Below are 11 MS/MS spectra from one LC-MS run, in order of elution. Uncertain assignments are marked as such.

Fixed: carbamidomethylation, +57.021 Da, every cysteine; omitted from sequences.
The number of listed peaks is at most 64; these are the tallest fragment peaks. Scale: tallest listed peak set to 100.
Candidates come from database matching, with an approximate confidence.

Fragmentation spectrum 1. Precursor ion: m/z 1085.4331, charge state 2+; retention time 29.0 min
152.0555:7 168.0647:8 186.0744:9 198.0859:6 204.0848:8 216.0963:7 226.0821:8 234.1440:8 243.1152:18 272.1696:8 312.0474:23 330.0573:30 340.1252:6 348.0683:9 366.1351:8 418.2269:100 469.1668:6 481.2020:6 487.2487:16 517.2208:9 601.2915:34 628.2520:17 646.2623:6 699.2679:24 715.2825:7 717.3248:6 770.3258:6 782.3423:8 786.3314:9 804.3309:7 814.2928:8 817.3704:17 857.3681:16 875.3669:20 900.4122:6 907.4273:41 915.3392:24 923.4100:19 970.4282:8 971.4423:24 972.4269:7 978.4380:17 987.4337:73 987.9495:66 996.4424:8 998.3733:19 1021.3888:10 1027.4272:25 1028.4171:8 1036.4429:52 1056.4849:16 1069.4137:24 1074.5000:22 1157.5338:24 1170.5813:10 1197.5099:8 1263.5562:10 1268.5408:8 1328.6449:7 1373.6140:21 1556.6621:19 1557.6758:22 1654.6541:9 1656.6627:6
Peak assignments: b3-H2O (198.0859), b3 (216.0963), y2 (234.1440), y4 (418.2269), y5-H3PO4 (487.2487), b6 (517.2208), y6-H3PO4 (601.2915), b7 (646.2623), y6 (699.2679), b8-H2O (715.2825), b9 (804.3309), y7 (814.2928), y8-H3PO4 (817.3704), b10 (875.3669), y8 (915.3392), y9-H3PO4 (998.3733), y19²⁺ (1021.3888), precursor-H3PO4²⁺ (1036.4429), b12-H2O (1056.4849), y10-H3PO4 (1069.4137), b12 (1074.5000), b13-H3PO4 (1157.5338), y11-H3PO4 (1197.5099), y12-H3PO4 (1268.5408), b15-H3PO4 (1373.6140), b17-H3PO4 (1654.6541)
Interpretation: AGSAETESAAKAT[Phospho]TDNS[Phospho]PSSK (fairly confident); alternatively AGSAETESAAKATT[Phospho]DNS[Phospho]PSSK (doubtful)
Modified residues: phosphorylation on T13 and phosphorylation on S17; Chemical formula: C79H134N24O43P2; Mass error: +0.2 ppm; Matched intensity: 46%; Bonds covered: 12 of 20; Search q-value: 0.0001; Taxon: Rattus norvegicus; Measured neutral mass: 2168.852 Da; Stretches of unproven order: A1-G2, A4-T6, S8-A9, K11-A12, N16-S17, P18-S19, S20-K21

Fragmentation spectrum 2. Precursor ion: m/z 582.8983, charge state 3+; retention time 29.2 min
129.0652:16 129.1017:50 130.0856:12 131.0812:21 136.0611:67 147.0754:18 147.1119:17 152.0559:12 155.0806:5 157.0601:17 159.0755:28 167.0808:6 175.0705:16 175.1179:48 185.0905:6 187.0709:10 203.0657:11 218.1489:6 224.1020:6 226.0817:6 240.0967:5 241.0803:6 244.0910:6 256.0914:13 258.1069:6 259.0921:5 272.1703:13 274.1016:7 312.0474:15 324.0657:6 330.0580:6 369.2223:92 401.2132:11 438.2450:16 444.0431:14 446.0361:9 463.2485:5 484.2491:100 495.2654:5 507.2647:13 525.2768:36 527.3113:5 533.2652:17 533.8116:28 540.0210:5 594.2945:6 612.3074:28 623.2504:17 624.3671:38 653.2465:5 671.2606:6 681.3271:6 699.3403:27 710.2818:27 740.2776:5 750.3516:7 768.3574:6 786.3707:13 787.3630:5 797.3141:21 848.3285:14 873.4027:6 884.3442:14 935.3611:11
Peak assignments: a2 (131.0812), b2 (159.0755), y1 (175.1179), b3-H2O (256.0914), y2 (272.1703), b3 (274.1016), y3 (369.2223), y4-H3PO4 (438.2450), y5-H3PO4 (525.2768), y6-H3PO4 (612.3074), y5 (623.2504), b8-H2O (671.2606), y7-H3PO4 (699.3403), y6 (710.2818), y8-H3PO4 (786.3707), y7 (797.3141), y9-H3PO4 (873.4027), y8 (884.3442)
Interpretation: ASDSGPSSSSSSSSS[Phospho]PPR (confident)
Modified residues: phosphorylation on S15; Chemical formula: C63H104N21O35P; Mass error: -0.6 ppm; Matched intensity: 40%; Bonds covered: 9 of 17; Measured neutral mass: 1745.673 Da; Stretches of unproven order: A1-S2, S4-S10, S14-S15

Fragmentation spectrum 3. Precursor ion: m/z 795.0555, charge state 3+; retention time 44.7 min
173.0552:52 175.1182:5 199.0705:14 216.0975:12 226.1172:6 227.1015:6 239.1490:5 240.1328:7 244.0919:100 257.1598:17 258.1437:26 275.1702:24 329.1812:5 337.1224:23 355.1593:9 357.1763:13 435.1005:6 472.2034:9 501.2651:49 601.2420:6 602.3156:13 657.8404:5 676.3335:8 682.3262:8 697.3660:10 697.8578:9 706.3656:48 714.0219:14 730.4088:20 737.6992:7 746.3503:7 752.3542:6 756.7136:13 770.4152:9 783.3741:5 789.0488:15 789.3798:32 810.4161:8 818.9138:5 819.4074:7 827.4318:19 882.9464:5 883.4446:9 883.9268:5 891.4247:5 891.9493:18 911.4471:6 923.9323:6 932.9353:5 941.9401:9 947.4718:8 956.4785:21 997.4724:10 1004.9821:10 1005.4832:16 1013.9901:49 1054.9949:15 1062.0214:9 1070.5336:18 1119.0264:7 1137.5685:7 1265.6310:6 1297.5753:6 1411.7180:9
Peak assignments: b2 (173.0552), a3 (216.0975), int(PE) (227.1015), b3 (244.0919), y2-H2O (257.1598), y2-NH3 (258.1437), y2 (275.1702), a4 (329.1812), int(PEQ) (355.1593), b4 (357.1763), b5 (472.2034), y4 (501.2651), b6 (601.2420), y5 (602.3156), y11²⁺ (657.8404), int(PGRQQD) (682.3262), y12-H2O²⁺ (697.3660), y12-NH3²⁺ (697.8578), y12²⁺ (706.3656), y18³⁺ (714.0219), y6 (730.4088), y19³⁺ (737.6992), y20³⁺ (756.7136), y13²⁺ (770.4152), precursor-H2O³⁺ (789.0488), precursor-NH3³⁺ (789.3798), y14-NH3²⁺ (818.9138), y14²⁺ (827.4318), y15-H2O²⁺ (882.9464), y15-NH3²⁺ (883.4446), b16²⁺ (891.4247), y15²⁺ (891.9493), b17-H2O²⁺ (932.9353), b17²⁺ (941.9401), y16-H2O²⁺ (947.4718), y16²⁺ (956.4785), y17-H2O²⁺ (1004.9821), y17-NH3²⁺ (1005.4832), y17²⁺ (1013.9901), b19²⁺ (1054.9949), y18-NH3²⁺ (1062.0214), y18²⁺ (1070.5336), b20²⁺ (1119.0264), y12 (1411.7180)
Interpretation: DGALDEENKPGRQQDKTPEQK (confident)
Modified residues: none; Chemical formula: C97H159N31O39; Mass error: +1.5 ppm; Matched intensity: 83%; Bonds covered: 15 of 20; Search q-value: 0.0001; Measured neutral mass: 2382.145 Da; Stretches of unproven order: G11-D15, P18-E19

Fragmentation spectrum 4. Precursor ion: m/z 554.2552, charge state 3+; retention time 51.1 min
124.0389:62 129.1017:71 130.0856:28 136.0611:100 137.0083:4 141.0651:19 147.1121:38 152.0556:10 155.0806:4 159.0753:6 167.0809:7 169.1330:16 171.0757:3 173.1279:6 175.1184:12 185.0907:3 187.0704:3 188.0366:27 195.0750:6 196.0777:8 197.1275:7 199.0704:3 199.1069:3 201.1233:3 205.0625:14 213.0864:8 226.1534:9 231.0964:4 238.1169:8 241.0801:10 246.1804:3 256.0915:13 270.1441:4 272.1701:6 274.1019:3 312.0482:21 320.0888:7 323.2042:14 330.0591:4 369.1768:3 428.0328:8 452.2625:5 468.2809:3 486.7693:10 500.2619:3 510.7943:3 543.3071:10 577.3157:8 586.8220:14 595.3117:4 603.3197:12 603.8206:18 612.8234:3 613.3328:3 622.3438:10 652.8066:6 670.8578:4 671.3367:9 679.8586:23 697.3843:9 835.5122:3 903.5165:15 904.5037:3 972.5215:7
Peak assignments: y1-H2O (129.1017), y1-NH3 (130.0856), b2-CH4SO (141.0651), y1 (147.1121), b2 (205.0625), y2 (246.1804), b3-CH4SO (256.0915), int(DAS) (274.1019), b3 (320.0888), y8²⁺ (452.2625), y9-H3PO4²⁺ (486.7693), y10-H3PO4²⁺ (543.3071), y5 (577.3157), y11-H3PO4²⁺ (586.8220), y12-H3PO4²⁺ (622.3438), y12²⁺ (671.3367), y13-H3PO4²⁺ (679.8586), y8 (903.5165), y9-H3PO4 (972.5215)
Interpretation: GM[Oxidation]DASLS[Phospho]PTKTETVK (confident)
Modified residues: oxidation on M2 and phosphorylation on S7; Chemical formula: C65H114N17O29PS; Mass error: +0.7 ppm; Matched intensity: 40%; Bonds covered: 6 of 14; Taxon: Rattus norvegicus; Measured neutral mass: 1659.744 Da; Stretches of unproven order: G1-M2, A4-S7, P8-K10, T11-T13

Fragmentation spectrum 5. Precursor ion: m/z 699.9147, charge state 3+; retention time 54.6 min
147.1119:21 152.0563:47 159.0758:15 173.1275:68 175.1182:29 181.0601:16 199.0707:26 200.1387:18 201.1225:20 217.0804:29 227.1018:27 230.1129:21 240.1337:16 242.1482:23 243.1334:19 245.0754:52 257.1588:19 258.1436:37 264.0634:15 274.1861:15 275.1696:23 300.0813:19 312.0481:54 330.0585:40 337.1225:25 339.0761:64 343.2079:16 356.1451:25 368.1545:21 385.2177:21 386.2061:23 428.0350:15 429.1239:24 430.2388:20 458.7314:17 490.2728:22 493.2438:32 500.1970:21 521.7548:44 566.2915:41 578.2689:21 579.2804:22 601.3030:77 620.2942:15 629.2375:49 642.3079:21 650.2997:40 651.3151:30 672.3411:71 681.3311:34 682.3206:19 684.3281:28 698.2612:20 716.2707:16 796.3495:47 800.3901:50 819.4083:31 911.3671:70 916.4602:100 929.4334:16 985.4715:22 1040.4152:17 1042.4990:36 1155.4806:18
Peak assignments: y1 (147.1119), a2 (173.1275), b2 (201.1225), y2-H2O (257.1588), y2-NH3 (258.1436), y2 (275.1696), y3-H2O (385.2177), y3-NH3 (386.2061), b5-H3PO4 (500.1970), y4 (566.2915), b6-H3PO4 (629.2375), b7-H3PO4 (716.2707), y6 (796.3495), y7 (911.3671), y8 (1040.4152)
Interpretation: SLDS[Phospho]DESEDEDDDYQQK (leaning); alternatively SLDSDES[Phospho]EDEDDDYQQK (doubtful); alternatively S[Phospho]LDSDESEDEDDDYQQK (doubtful)
Taxon: Rattus norvegicus; Measured neutral mass: 2096.722 Da

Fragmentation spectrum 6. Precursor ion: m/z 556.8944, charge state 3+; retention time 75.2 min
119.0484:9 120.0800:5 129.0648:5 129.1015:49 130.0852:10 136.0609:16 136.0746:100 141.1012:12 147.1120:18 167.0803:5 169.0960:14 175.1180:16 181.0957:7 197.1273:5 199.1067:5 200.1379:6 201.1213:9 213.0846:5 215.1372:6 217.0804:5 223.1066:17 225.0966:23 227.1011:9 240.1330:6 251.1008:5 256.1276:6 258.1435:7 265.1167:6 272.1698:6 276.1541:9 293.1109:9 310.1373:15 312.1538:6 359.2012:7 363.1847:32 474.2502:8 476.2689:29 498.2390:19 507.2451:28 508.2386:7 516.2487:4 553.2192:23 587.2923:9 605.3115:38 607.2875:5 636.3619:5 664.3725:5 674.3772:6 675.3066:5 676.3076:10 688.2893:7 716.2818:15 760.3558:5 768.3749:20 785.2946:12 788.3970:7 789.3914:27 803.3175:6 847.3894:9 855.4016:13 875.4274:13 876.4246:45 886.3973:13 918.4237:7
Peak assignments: y1-H2O (129.1015), y1-NH3 (130.0852), imm(Y) (136.0746), y1 (147.1120), b2-H3PO4 (181.0957), int(PE-CO) (199.1067), int(IS) (201.1213), int(SE) (217.0804), int(YS-CO) (223.1066), int(PE) (227.1011), int(YS) (251.1008), y2-H2O (258.1435), int(YE-CO) (265.1167), y2 (276.1541), int(YE) (293.1109), b3-H3PO4 (310.1373), y3 (363.1847), y4 (476.2689), b6-H3PO4 (553.2192), y5 (605.3115), b7-H3PO4 (716.2818), y6 (768.3749), b8-H3PO4 (803.3175), y7 (855.4016)
Interpretation: T[Phospho]PEEGGYSYEISEK (confident)
Modified residues: phosphorylation on T1; Chemical formula: C69H102N15O31P; Mass error: +0.6 ppm; Matched intensity: 53%; Bonds covered: 7 of 13; Taxon: Rattus norvegicus; Measured neutral mass: 1667.661 Da; Stretches of unproven order: T1-Y7

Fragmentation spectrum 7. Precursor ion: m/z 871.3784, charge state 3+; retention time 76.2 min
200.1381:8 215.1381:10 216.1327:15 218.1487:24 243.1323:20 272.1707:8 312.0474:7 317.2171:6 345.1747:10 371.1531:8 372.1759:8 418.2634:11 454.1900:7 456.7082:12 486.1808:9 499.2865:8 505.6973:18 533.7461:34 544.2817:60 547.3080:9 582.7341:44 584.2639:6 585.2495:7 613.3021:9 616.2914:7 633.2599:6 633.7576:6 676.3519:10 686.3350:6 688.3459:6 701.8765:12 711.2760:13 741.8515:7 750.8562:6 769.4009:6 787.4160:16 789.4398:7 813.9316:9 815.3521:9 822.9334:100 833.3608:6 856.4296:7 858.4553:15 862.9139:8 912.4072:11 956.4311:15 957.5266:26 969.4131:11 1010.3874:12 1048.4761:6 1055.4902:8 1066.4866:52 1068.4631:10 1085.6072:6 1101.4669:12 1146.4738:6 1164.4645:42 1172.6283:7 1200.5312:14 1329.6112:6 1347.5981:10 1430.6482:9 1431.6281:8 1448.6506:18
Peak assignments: b2 (216.1327), b3 (345.1747), int(PGTD) (371.1531), int(PGPSD) (454.1900), y9-H3PO4²⁺ (456.7082), int(PGTDD) (486.1808), y9²⁺ (505.6973), y11-H3PO4²⁺ (533.7461), y5 (544.2817), y11²⁺ (582.7341), y12-H3PO4²⁺ (584.2639), int(PGTDDV) (585.2495), y6-H3PO4 (613.3021), b6 (616.2914), y12²⁺ (633.2599), y12²⁺ 13C (633.7576), y6 (711.2760), y8-H3PO4 (815.3521), y9-H3PO4 (912.4072), b10-NH3 (969.4131), y9 (1010.3874), y11-H3PO4 (1066.4866), b11 (1101.4669), y11 (1164.4645), b12 (1200.5312), b13 (1347.5981), b14-H2O (1430.6482), b14-NH3 (1431.6281), b14 (1448.6506)
Interpretation: SKEPSSPGTDDVFTPGPSDS[Phospho]PGSQR (fairly confident)
Modified residues: phosphorylation on S20; Chemical formula: C105H163N30O46P; Mass error: +2.2 ppm; Matched intensity: 53%; Bonds covered: 10 of 24; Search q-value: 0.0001; Taxon: Rattus norvegicus; Measured neutral mass: 2611.113 Da; Stretches of unproven order: S1-K2, P4-S6, P7-D11, P15-G16, P17-D19, P21-R25

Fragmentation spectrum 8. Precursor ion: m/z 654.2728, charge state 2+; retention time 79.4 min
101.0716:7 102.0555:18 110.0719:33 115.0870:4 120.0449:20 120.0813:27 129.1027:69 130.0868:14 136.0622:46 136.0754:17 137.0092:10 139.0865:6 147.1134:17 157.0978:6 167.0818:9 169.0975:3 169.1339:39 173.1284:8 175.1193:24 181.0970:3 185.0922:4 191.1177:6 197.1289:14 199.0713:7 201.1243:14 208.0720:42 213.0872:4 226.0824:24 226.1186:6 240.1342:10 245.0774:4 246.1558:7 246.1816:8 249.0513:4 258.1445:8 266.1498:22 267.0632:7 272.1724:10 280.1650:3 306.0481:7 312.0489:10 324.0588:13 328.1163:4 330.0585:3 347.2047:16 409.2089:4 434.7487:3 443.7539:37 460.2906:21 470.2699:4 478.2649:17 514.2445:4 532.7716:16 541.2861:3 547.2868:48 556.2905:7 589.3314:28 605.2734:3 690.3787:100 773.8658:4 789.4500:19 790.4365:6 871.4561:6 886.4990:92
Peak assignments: imm(E) (102.0555), y1 (175.1193), y2 (246.1558), b3-H3PO4 (324.0588), y3 (347.2047), y8-H2O²⁺ (434.7487), y8²⁺ (443.7539), y4 (460.2906), y9-H3PO4²⁺ (478.2649), y5 (589.3314), y6 (690.3787), y7 (789.4500), y8 (886.4990)
Interpretation: S[Phospho]SS[Phospho]PVTELTAR (tentative); alternatively SS[Phospho]S[Phospho]PVTELTAR (tentative)
Taxon: Rattus norvegicus; Measured neutral mass: 1306.531 Da

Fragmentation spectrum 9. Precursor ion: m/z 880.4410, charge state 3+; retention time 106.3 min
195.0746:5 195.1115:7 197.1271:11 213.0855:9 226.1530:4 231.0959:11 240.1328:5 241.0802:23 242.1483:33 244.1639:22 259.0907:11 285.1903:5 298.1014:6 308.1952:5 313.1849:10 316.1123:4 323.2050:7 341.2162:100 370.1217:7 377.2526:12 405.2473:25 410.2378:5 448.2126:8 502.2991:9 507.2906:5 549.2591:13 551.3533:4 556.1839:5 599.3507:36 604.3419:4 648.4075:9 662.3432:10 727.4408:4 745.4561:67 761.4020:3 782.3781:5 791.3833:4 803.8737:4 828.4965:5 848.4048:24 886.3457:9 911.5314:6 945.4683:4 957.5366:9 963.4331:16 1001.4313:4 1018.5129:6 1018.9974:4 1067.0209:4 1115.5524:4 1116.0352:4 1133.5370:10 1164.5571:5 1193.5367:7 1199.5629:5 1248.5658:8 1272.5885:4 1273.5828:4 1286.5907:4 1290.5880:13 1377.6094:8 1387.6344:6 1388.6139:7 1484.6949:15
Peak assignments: int(PP) (195.1115), y2-H2O (226.1530), b3 (242.1483), y2 (244.1639), a4 (285.1903), int(PPL) (308.1952), b4 (313.1849), y3-H2O (323.2050), y3 (341.2162), int(PPPL) (405.2473), b5 (410.2378), int(PPPPL) (502.2991), b6 (507.2906), y5 (551.3533), int(PPPPPL) (599.3507), b7 (604.3419), y6 (648.4075), y7 (745.4561), y8-H3PO4 (828.4965), b10 (911.5314), y9-H3PO4 (957.5366), y11 (1199.5629), y12 (1286.5907)
Interpretation: AAVAPPPPPLPGSSNSGSET[Phospho]PPPLPPK (fairly confident); alternatively AAVAPPPPPLPGSSNSGS[Phospho]ETPPPLPPK (doubtful)
Modified residues: phosphorylation on T20; Chemical formula: C116H184N29O39P; Mass error: -1.2 ppm; Matched intensity: 54%; Bonds covered: 13 of 26; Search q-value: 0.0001; Taxon: Rattus norvegicus; Measured neutral mass: 2638.301 Da; Stretches of unproven order: A1-V3, P8-L10, P11-N15, G17-T20, P23-L24, P26-K27

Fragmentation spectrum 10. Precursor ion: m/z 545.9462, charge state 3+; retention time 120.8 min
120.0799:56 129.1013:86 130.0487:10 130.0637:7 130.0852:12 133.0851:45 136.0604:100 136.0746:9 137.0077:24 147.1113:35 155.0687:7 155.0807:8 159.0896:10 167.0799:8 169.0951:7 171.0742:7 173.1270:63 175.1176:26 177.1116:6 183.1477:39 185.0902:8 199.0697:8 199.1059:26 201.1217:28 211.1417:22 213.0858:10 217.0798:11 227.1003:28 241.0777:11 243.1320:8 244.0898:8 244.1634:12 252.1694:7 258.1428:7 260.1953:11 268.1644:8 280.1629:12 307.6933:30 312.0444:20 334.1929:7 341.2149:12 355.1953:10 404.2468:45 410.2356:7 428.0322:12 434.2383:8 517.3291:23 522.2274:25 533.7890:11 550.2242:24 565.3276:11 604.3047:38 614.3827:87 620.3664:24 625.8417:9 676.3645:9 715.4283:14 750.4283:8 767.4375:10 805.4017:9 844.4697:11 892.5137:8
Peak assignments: y1-H2O (129.1013), y1-NH3 (130.0852), y1 (147.1113), b2-H2O (155.0807), int(IGS) (258.1428), y2 (260.1953), int(PIG) (268.1644), y6²⁺ (307.6933), int(PIGS) (355.1953), y4 (404.2468), y5 (517.3291), a5 (522.2274), b5 (550.2242), b6-H3PO4 (565.3276), y6 (614.3827), y7 (715.4283), y8 (844.4697)
Interpretation: ATS[Phospho]PLIEETPIGSIK (leaning); alternatively AT[Phospho]SPLIEETPIGSIK (doubtful)
Measured neutral mass: 1634.817 Da

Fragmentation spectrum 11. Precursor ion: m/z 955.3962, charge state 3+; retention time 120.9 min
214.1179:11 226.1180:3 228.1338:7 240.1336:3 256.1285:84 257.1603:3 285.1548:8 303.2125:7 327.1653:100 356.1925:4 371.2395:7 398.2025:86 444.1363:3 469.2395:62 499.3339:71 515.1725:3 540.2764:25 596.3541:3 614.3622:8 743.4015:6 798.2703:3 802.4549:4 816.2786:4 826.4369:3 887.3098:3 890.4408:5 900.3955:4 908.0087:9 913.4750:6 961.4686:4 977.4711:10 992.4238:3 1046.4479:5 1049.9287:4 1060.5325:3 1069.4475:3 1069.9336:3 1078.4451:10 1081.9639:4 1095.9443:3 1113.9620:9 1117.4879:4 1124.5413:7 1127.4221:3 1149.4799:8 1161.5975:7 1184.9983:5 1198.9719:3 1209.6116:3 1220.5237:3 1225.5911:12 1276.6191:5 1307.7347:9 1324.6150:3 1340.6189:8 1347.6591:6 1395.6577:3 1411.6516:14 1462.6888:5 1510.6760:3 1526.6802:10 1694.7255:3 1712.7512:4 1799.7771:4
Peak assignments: int(AAA) (214.1179), a3 (228.1338), b3 (256.1285), int(AAAA) (285.1548), y2 (303.2125), b4 (327.1653), b5 (398.2025), b6 (469.2395), y4 (499.3339), b7 (540.2764), y5-H2O (596.3541), y5 (614.3622), y6 (743.4015), y7-CH4SO (826.4369), y7 (890.4408), y15²⁺ (900.3955), y8-CH4SO (913.4750), y8 (977.4711), y17-H3PO4²⁺ (992.4238), y18-H3PO4²⁺ (1049.9287), y9-CH4SO (1060.5325), y19-H3PO4²⁺ (1078.4451), y20-H3PO4²⁺ (1113.9620), y9 (1124.5413), y19²⁺ (1127.4221), y21-H3PO4²⁺ (1149.4799), y22-H3PO4²⁺ (1184.9983), y23-H3PO4²⁺ (1220.5237), y10 (1225.5911), y11-CH4SO (1276.6191), y11 (1340.6189), y12-CH4SO (1347.6591), y12 (1411.6516), y13 (1526.6802), y14-H2O (1694.7255), y14 (1712.7512), y15 (1799.7771)
Interpretation: [Acetyl]-AAAAAAAAGDS[Phospho]DSWDADTFSM[Oxidation]EDPVRK (confident)
Modified residues: acetylation on the N-terminus, phosphorylation on S11 and oxidation on M21; Chemical formula: C116H175N32O49PS; Mass error: +0.8 ppm; Matched intensity: 85%; Bonds covered: 19 of 26; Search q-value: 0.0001; Taxon: Rattus norvegicus; Measured neutral mass: 2863.167 Da; Stretches of unproven order: A1-A3, G9-D12, P24-V25, R26-K27

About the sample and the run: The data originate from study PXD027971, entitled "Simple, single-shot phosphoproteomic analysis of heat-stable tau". Organisms in this study: Macaca mulatta and Rattus norvegicus. Peptides were produced with trypsin as the protease. The instrument was Q Exactive.